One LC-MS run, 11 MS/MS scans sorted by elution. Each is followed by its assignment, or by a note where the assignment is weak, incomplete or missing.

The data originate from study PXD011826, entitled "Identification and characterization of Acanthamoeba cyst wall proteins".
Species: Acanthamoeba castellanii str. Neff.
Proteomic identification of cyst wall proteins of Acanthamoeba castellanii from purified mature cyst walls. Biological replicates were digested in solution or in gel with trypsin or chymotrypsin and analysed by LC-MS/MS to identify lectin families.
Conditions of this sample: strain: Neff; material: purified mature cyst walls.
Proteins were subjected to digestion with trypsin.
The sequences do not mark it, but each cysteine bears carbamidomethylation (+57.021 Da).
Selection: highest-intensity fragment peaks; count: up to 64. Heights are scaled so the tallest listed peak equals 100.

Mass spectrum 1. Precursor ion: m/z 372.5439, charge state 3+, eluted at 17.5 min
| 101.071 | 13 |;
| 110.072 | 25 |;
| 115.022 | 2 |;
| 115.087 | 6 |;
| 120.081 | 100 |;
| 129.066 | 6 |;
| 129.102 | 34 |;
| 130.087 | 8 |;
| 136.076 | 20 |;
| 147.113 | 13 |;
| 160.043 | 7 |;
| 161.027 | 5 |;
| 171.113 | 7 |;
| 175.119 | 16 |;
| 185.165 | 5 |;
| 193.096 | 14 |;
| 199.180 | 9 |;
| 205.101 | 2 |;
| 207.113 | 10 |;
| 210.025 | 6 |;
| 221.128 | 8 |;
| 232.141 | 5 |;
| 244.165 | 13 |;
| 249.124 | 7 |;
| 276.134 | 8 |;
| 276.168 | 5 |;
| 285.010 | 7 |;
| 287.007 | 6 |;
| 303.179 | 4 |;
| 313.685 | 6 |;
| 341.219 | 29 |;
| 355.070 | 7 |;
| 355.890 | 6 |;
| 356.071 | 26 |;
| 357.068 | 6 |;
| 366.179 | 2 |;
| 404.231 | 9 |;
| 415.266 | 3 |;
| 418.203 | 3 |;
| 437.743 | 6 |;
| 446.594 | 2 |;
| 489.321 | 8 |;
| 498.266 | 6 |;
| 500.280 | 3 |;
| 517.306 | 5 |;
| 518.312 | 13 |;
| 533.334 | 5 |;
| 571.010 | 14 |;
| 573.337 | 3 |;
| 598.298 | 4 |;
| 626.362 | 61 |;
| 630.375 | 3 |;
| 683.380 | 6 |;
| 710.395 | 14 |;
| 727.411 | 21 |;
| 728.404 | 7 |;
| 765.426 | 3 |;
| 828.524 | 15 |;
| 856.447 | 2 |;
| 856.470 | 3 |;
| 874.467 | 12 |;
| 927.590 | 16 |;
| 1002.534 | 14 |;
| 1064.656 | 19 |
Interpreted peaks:
imm. F	120.081
y1-18	129.102
y1-17	130.087
y1	147.113
b2	171.113
internal GAF	276.134
y5^2	313.685
y7^2	437.743
y5	626.362
y6	727.411
y7-18	856.470
y7	874.467
y9	1002.534
Top hit: IGAFTPRPEK
Chance of being right: 90%
Modified residues: none
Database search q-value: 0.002
Protein match: 3hydroxyacyl-CoA dehydrogenase (ACA1_384840, L8HAK4)
Location: 165-174
Organism: Acanthamoeba castellanii
Measured neutral mass: 1114.610 Da

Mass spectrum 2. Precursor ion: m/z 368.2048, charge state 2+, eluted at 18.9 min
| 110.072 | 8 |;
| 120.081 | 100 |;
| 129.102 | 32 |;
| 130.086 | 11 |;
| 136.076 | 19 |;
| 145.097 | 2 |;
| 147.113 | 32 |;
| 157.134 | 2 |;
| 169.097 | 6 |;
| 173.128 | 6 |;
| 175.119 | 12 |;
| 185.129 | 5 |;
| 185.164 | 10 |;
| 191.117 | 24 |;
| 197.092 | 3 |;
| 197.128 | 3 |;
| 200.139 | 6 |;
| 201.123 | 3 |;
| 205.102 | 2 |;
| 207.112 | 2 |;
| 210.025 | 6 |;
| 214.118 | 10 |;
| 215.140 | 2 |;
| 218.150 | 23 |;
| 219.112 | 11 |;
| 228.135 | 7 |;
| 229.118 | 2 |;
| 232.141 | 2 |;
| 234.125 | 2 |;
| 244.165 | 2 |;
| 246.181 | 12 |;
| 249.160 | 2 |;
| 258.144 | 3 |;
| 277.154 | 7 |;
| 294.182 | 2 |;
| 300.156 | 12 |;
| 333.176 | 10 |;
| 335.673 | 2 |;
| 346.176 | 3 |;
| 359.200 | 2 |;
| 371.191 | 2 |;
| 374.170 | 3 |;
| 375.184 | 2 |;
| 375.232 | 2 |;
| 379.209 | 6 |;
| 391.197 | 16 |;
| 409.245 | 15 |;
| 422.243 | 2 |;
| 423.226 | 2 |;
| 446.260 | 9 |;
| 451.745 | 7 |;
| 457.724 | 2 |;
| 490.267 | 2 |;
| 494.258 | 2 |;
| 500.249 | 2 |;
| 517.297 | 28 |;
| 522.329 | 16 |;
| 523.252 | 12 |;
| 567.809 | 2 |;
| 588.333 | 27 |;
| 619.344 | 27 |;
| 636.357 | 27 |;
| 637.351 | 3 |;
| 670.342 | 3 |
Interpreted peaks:
imm. F	120.081
y1-18	129.102
y1-17	130.086
y1	147.113
internal AL-28	157.134
internal AL	185.129
a2	191.117
y2-18	200.139
y2-17	201.123
y2	218.150
b2	219.112
internal LD	229.118
internal ALD	300.156
y3	333.176
prec-18^2	359.200
internal AALD	371.191
y4	446.260
b5-18	500.249
y5	517.297
y6	588.333
Top hit: FAALDAK
Chance of being right: 98%
Modified residues: none
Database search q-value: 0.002
Protein match: Coatomer subunit alpha (ACA1_048490, L8GEB3)
Location: 421-427
Organism: Acanthamoeba castellanii
Measured neutral mass: 734.395 Da

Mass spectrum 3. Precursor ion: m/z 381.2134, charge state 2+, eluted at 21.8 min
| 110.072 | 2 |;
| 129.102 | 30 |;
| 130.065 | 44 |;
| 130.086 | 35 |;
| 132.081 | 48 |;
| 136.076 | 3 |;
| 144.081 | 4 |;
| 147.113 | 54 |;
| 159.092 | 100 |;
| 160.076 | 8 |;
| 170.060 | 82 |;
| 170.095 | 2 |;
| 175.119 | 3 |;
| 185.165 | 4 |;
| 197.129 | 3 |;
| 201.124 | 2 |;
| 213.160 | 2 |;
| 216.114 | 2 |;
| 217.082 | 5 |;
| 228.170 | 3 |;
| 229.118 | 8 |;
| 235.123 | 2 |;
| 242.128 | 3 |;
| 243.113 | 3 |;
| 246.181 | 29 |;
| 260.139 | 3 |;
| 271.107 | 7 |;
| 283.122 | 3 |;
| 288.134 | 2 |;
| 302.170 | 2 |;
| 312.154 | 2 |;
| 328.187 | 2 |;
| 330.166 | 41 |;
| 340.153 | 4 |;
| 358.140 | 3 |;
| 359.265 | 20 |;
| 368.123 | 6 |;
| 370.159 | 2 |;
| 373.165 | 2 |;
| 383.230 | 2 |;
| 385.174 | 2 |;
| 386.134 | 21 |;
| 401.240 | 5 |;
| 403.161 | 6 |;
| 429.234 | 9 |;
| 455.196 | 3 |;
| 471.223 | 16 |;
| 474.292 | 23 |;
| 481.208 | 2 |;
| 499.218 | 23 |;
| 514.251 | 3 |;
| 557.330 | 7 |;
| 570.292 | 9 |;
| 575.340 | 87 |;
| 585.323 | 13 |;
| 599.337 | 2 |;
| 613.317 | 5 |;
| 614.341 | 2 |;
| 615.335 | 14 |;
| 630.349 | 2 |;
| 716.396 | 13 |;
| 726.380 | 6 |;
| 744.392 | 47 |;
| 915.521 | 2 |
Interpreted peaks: no ion series assigned
Top hit: not identified
Measured neutral mass: 760.412 Da

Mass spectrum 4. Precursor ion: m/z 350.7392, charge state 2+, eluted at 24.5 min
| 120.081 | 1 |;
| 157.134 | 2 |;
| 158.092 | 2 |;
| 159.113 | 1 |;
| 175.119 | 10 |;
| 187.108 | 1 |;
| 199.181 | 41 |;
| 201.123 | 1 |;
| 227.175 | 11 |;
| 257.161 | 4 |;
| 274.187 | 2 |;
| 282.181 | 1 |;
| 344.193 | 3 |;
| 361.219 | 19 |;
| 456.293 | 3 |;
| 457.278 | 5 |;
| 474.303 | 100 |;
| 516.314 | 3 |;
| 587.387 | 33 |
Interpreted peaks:
y2-17	187.108
a2	199.181
b2	227.175
y3-18	257.161
y5-17	457.278
y5	474.303
y6	587.387
Top hit: LIKAAGK
Chance of being right: 55%
Competing matches: another sequence or form, 45%
Measured neutral mass: 699.464 Da

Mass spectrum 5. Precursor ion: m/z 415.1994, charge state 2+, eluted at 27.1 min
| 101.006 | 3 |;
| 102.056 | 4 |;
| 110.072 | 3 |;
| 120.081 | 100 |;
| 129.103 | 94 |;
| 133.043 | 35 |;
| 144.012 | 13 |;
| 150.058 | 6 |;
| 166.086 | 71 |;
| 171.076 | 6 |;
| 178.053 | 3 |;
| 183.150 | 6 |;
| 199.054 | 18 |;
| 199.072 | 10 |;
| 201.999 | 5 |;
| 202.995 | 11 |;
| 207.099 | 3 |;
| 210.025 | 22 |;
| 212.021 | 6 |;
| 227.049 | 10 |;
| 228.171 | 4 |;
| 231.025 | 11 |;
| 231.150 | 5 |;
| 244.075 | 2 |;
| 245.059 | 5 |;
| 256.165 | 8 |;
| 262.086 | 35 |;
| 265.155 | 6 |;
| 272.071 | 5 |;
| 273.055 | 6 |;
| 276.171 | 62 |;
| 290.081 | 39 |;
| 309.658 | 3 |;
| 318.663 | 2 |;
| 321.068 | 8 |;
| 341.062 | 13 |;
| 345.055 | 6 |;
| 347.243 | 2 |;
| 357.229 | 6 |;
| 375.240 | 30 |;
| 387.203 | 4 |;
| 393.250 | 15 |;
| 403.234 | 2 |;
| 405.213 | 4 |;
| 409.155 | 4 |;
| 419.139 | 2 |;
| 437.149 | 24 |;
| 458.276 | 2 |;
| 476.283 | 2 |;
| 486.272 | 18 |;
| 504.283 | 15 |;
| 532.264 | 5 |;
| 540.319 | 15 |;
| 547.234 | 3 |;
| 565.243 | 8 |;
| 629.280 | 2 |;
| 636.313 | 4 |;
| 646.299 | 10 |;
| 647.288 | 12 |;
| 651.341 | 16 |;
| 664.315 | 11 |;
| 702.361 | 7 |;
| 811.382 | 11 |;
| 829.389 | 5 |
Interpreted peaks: no ion series assigned
Top hit: unidentified
Measured neutral mass: 828.384 Da

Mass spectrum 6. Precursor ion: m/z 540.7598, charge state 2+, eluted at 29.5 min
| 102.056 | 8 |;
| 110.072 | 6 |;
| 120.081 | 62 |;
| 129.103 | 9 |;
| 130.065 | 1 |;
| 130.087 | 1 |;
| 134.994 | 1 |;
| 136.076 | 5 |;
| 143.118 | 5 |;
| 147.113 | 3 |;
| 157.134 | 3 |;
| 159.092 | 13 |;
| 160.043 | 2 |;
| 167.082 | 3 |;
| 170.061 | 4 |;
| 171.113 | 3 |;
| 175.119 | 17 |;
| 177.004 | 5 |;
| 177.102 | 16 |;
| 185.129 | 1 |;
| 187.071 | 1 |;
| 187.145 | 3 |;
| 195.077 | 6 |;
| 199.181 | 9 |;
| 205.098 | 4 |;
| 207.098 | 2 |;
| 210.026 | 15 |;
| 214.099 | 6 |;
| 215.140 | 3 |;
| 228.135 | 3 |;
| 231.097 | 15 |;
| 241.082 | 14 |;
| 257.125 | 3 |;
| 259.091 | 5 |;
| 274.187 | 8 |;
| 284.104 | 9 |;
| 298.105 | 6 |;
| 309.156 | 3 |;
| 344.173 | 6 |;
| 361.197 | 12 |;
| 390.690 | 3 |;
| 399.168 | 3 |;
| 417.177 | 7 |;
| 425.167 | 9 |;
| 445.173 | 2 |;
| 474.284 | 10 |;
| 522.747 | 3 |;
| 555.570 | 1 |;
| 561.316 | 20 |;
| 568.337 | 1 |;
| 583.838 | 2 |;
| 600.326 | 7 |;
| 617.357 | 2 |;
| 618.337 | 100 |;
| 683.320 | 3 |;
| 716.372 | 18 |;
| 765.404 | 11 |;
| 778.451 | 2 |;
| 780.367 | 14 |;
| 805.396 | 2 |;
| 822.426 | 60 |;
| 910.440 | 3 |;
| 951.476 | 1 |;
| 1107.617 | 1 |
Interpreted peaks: no ion series assigned
Top hit: not identified
Measured neutral mass: 1079.505 Da

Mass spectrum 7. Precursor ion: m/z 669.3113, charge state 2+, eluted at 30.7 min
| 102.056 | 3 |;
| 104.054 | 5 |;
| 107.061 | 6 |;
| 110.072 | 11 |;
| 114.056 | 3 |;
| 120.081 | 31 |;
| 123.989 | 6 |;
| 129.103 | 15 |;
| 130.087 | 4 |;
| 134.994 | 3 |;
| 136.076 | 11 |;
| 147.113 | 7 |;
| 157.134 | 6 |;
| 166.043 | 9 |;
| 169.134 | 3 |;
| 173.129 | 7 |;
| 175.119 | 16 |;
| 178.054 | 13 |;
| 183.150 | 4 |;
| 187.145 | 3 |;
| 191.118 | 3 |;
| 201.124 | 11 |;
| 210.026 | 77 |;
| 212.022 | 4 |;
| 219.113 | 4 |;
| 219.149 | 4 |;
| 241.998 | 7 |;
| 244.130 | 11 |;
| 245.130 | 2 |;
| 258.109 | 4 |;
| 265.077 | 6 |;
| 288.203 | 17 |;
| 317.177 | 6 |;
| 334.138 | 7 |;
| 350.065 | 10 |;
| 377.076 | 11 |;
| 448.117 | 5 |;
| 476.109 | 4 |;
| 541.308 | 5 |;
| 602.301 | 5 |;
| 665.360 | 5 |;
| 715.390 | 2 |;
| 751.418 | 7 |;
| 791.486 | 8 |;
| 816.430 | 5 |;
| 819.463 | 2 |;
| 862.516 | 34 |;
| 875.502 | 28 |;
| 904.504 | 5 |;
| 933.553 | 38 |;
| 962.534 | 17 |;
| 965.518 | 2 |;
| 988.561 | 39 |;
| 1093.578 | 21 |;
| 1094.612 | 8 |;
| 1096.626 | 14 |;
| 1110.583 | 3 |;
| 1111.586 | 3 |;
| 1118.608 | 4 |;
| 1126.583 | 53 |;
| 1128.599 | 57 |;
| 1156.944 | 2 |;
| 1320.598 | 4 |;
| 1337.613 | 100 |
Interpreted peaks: no ion series assigned
Top hit: unassigned
Measured neutral mass: 1336.608 Da

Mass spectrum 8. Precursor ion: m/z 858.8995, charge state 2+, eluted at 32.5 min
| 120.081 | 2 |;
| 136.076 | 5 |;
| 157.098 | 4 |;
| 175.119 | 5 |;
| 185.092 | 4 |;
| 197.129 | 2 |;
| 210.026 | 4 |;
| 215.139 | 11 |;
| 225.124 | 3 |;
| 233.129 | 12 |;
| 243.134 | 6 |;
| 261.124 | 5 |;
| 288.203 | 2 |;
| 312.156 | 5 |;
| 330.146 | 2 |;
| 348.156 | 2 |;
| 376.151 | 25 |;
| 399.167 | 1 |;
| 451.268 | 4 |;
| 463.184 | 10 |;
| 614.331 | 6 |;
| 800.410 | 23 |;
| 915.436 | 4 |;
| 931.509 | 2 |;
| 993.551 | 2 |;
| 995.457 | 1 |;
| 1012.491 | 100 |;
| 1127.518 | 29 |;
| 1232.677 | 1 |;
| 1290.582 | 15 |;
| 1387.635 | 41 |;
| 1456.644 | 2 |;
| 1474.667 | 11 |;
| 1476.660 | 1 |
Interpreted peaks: no ion series assigned
Top hit: no confident match
Measured neutral mass: 1715.784 Da

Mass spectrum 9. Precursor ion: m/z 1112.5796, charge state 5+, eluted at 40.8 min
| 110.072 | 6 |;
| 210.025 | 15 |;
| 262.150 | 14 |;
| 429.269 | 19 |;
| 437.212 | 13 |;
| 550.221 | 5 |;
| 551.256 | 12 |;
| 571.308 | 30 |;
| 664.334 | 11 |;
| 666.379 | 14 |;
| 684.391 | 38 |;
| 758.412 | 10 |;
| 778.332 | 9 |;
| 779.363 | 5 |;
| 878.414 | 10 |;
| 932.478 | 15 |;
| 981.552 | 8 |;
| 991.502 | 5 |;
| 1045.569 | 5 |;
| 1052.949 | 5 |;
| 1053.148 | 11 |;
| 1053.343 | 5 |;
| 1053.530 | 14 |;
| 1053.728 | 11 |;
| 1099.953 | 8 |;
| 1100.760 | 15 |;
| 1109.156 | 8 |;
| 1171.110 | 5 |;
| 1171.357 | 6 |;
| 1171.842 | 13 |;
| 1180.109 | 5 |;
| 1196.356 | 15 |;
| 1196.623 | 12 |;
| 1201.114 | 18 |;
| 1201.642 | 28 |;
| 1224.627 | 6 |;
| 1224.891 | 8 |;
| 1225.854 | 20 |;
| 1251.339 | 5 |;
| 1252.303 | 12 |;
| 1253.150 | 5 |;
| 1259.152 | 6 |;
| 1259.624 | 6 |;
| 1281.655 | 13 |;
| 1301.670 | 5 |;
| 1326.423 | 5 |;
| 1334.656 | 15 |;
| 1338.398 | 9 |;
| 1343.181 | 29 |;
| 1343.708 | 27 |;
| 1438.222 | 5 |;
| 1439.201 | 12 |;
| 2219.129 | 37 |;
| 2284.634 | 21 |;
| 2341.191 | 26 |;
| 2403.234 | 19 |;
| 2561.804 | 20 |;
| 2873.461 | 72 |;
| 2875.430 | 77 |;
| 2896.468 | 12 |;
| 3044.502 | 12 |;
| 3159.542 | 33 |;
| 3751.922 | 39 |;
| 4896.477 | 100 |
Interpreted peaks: no ion series assigned
Top hit: none found
Measured neutral mass: 5557.862 Da

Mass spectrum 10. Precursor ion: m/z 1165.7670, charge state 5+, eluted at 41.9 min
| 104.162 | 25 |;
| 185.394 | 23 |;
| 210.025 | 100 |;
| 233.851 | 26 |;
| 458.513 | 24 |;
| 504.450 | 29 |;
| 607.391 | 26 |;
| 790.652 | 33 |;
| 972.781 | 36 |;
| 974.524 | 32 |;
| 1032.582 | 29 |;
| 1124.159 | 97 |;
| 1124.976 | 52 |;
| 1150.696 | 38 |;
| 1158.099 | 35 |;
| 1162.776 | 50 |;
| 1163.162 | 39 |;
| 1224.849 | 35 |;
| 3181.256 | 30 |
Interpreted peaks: no ion series assigned
Top hit: no confident match
Measured neutral mass: 5823.799 Da

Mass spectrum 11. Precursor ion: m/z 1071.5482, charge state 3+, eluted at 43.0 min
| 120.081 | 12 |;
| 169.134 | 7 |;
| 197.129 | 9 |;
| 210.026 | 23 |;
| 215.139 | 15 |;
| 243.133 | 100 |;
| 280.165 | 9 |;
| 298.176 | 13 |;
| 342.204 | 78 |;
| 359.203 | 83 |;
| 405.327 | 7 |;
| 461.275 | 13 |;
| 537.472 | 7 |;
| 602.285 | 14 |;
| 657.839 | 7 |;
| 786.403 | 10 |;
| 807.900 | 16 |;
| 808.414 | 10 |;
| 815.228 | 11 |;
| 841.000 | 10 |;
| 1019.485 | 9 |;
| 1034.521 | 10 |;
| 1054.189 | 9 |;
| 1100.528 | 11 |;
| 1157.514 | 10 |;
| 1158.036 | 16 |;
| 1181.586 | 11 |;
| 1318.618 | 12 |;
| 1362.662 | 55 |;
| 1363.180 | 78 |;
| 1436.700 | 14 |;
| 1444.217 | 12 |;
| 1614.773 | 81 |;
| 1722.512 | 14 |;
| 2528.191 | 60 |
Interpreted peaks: no ion series assigned
Top hit: unknown
Measured neutral mass: 3211.623 Da